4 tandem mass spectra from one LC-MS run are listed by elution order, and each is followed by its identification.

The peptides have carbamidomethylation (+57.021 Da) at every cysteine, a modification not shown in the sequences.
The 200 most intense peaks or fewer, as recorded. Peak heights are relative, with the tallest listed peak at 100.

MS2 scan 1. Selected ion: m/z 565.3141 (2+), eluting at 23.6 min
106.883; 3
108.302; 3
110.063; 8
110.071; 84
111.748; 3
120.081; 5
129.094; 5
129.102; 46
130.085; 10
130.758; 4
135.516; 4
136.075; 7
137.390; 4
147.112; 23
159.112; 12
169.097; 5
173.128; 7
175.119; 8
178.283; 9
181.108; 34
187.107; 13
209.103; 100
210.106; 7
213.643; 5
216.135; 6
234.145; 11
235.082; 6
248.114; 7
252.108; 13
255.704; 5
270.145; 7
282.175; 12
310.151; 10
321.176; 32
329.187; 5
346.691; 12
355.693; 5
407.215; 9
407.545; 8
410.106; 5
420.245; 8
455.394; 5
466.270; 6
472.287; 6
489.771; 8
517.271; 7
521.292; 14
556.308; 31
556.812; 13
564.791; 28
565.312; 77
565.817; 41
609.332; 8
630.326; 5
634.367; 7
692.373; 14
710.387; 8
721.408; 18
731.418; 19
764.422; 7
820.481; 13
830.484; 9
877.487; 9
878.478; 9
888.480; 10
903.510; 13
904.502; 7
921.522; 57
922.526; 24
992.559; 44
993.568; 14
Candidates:
#1 HATVSLTVSSK - 99%
Observed mass: 1128.614 Da
Order not shown by the fragments: S5-L6
Labelled peaks: 110.071 H immonium | 129.102 y1-H2O | 130.085 y1-NH3 | 147.112 y1 | 159.112 int. VS-CO | 169.097 int. VS-H2O | 181.108 a2 | 187.107 int. VS | 209.103 b2 | 210.106 b2 iso1 | 216.135 y2-H2O | 234.145 y2 | 310.151 b3 | 321.176 y3 | 346.691 b7-H2O++ | 355.693 b7++ | 420.245 y4 | 521.292 y5 | 556.308 precursor-H2O++ | 556.812 precursor-H2O++ iso1 | 565.312 precursor++ | 565.817 precursor++ iso1 | 609.332 b6 | 692.373 b7-H2O | 710.387 b7 | 721.408 y7 | 820.481 y8 | 878.478 b9-H2O | 903.510 y9-H2O | 904.502 y9-NH3 | 921.522 y9 | 922.526 y9 iso1 | 992.559 y10 | 993.568 y10 iso1

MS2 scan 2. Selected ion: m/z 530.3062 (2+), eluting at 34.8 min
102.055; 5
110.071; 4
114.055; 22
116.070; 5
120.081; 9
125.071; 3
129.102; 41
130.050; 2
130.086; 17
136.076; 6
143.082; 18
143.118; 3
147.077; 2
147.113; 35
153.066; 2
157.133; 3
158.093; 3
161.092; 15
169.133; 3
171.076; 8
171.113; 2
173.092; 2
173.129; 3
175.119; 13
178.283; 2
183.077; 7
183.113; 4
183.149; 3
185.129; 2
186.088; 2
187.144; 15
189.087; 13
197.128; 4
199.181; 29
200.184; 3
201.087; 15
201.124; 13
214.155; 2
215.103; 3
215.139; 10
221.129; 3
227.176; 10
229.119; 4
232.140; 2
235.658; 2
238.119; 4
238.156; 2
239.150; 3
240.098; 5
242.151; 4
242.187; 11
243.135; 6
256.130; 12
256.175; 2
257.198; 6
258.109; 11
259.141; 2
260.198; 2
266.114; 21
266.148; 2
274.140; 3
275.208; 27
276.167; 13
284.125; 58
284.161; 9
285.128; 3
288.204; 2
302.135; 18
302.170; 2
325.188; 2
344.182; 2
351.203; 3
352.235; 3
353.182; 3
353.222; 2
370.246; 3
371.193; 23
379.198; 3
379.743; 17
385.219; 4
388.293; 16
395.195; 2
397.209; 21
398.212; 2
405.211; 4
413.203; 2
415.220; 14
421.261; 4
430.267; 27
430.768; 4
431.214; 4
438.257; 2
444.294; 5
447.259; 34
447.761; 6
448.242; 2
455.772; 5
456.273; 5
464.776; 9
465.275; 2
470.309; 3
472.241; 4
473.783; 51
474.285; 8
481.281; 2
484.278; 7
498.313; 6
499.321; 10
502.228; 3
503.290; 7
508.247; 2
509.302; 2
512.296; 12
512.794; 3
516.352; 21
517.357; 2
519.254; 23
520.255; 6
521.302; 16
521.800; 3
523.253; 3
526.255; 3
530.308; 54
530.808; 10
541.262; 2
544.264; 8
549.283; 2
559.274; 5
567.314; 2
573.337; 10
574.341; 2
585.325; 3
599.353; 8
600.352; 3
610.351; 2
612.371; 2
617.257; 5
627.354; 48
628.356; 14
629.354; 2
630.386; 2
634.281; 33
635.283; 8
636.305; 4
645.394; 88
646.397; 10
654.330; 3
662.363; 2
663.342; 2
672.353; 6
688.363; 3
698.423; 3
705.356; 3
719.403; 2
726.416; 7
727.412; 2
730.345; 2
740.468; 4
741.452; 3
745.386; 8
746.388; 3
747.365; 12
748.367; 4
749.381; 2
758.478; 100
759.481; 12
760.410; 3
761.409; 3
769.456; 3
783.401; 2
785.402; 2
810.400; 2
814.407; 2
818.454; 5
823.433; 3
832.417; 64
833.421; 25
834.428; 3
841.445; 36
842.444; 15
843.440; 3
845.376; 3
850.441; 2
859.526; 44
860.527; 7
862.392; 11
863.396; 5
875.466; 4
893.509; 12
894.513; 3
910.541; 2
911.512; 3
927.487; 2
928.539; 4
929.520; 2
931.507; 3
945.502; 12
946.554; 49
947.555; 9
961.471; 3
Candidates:
#1 [Acetyl]-ASTLEQLKK - 99%
Observed mass: 1058.598 Da
Order not shown by the fragments: none
Labelled peaks: 102.055 E immonium | 114.055 b1 | 129.102 y1-H2O | 130.086 y1-NH3 | 147.113 y1 | 161.092 int. ST-CO | 171.076 int. ST-H2O | 173.092 a2 | 183.077 b2-H2O | 187.144 int. TL-CO | 189.087 int. ST | 197.128 int. TL-H2O | 201.087 b2 | 214.155 int. QL-CO | 215.139 int. TL | 240.098 int. EQ-H2O | 242.151 int. QL | 242.187 int. LK | 243.135 int. LE | 257.198 y2-H2O | 258.109 int. EQ | 274.140 a3 | 275.208 y2 | 284.125 b3-H2O | 284.161 int. STL-H2O | 285.128 b3-H2O iso1 | 302.135 b3 | 302.170 int. STL | 344.182 int. TLE | 353.182 int. LEQ-H2O | 370.246 int. QLK | 371.193 int. LEQ | 379.743 y6++ | 388.293 y3 | 397.209 b4-H2O | 398.212 b4-H2O iso1 | 415.220 b4 | 421.261 y7-H2O++ | 430.267 y7++ | 430.768 y7++ iso1 | 431.214 int. STLE | 464.776 y8-H2O++ | 465.275 y8-H2O++ iso1 | 472.241 int. TLEQ | 473.783 y8++ | 474.285 y8++ iso1 | 484.278 int. LEQL | 499.321 y4-NH3 | 516.352 y4 | 517.357 y4 iso1 | 521.302 precursor-H2O++ | 521.800 precursor-H2O++ iso1 | 526.255 b5-H2O | 530.308 precursor++ | 530.808 precursor++ iso1 | 544.264 b5 | 645.394 y5 | 646.397 y5 iso1 | 740.468 y6-H2O | 741.452 y6-NH3 | 758.478 y6 | 759.481 y6 iso1 | 785.402 b7 | 859.526 y7 | 860.527 y7 iso1 | 946.554 y8 | 947.555 y8 iso1
Looks chimeric with: VRELEVDLDNETR/3 at m/z 529.94, with 175.119 y1 | 256.175 b2 | 276.167 y2 | 385.219 b3 | 405.211 y3 | 519.254 y4 | 634.281 y5 | 726.416 b6 | 747.365 y6 | 841.445 b7 | 862.392 y7

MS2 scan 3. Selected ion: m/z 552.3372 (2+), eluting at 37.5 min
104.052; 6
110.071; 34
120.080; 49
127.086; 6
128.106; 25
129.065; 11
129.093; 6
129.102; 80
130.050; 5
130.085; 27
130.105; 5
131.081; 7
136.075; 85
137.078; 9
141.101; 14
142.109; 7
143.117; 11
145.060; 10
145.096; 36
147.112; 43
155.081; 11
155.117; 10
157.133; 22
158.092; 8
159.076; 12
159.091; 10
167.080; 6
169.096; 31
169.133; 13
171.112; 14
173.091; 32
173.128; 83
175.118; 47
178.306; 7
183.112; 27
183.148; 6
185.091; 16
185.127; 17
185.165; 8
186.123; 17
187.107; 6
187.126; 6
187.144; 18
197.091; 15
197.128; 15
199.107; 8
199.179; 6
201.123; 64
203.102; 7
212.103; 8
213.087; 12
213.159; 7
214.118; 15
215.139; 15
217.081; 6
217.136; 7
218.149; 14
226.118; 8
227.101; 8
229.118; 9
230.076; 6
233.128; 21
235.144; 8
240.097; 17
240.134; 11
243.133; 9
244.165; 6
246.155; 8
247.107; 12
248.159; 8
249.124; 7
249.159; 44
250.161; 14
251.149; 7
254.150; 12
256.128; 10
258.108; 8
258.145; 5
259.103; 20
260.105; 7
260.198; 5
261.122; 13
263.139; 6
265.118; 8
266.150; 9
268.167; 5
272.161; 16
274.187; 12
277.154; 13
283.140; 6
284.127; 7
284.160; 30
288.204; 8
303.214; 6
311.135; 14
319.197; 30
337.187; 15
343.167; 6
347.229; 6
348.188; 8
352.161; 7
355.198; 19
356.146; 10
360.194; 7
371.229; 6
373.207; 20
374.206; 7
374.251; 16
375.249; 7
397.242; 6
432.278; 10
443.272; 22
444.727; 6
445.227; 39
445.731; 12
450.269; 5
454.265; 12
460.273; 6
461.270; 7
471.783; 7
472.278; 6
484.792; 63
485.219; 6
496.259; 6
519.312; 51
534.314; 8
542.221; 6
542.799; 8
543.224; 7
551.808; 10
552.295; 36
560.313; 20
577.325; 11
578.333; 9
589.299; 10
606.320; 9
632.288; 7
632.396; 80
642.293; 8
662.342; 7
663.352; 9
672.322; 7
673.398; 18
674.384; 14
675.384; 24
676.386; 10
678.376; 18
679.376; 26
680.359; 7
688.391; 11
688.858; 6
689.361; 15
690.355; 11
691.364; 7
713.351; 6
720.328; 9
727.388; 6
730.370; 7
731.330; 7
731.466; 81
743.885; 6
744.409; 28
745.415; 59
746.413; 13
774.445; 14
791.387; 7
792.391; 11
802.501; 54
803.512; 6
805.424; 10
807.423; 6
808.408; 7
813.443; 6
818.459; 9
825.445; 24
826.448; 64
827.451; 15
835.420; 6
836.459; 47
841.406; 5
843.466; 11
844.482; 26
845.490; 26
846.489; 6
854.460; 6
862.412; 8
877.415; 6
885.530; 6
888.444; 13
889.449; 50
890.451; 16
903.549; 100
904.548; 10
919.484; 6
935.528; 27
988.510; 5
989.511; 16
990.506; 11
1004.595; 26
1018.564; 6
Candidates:
#1 VTTAVLSITAK - 99%
Observed mass: 1102.660 Da
Order not shown by the fragments: none
Labelled peaks: 129.102 y1-H2O | 130.085 y1-NH3 | 130.105 y1-H2O iso1 | 147.112 y1 | 173.128 a2 | 183.112 b2-H2O | 201.123 b2 | 218.149 y2 | 254.150 int. TAV-H2O | 272.161 int. TAV | 284.160 b3-H2O | 319.197 y3 | 355.198 b4-H2O | 371.229 int. AVLS | 373.207 b4 | 432.278 y4 | 443.272 y9-H2O++ | 454.265 b5-H2O | 472.278 b5 | 519.312 y5 | 632.396 y6 | 731.466 y7 | 802.501 y8 | 885.530 y9-H2O | 903.549 y9 | 904.548 y9 iso1 | 1004.595 y10

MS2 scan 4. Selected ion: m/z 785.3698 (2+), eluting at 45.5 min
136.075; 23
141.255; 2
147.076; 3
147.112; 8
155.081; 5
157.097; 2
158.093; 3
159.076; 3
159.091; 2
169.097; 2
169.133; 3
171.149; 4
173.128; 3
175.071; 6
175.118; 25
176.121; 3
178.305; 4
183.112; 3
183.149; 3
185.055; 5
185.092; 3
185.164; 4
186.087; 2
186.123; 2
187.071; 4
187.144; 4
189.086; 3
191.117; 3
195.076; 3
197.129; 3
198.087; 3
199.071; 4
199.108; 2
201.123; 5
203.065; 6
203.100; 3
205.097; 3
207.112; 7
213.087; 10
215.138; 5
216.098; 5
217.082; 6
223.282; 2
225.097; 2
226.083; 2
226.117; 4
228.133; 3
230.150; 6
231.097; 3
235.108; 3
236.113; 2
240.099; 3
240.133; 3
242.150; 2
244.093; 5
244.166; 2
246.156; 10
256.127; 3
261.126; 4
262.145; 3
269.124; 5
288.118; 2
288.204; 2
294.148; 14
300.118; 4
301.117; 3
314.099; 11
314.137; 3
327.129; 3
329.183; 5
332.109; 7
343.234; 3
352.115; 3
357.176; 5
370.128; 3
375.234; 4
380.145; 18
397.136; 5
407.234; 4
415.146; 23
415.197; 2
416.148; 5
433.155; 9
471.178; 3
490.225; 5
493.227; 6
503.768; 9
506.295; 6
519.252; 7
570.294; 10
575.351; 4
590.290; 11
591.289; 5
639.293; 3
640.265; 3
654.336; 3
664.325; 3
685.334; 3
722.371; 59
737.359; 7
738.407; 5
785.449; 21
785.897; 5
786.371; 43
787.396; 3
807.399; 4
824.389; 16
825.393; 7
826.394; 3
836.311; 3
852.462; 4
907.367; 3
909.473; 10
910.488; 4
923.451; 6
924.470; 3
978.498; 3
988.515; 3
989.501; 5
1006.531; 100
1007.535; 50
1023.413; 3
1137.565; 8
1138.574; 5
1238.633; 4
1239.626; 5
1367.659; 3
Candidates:
#1 DSETMPGNYSLSIR - 90%
Observed mass: 1568.725 Da
Order not shown by the fragments: D1-S2, S10-L11
Labelled peaks: 136.075 Y immonium | 158.093 y1-NH3 | 175.071 a2 | 175.118 y1 | 176.121 y1 iso1 | 185.055 b2-H2O | 203.065 b2 | 269.124 int. PGN | 288.204 y2 | 314.099 b3-H2O | 332.109 b3 | 375.234 y3 | 415.146 b4-H2O | 416.148 b4-H2O iso1 | 433.155 b4 | 503.768 y9++ | 575.351 y5 | 738.407 y6 | 852.462 y7 | 909.473 y8 | 988.515 y9-H2O | 989.501 y9-NH3 | 1006.531 y9 | 1007.535 y9 iso1 | 1137.565 y10 | 1138.574 y10 iso1 | 1367.659 y12

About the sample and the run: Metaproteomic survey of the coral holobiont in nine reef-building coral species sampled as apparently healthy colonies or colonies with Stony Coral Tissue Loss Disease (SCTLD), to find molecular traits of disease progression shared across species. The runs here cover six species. Recorded for this sample: organism: Dichocoenia stokesii; material: coral nubbin (tissue with skeleton). Digestion was done with trypsin. Which instrument? Orbitrap Fusion Lumos.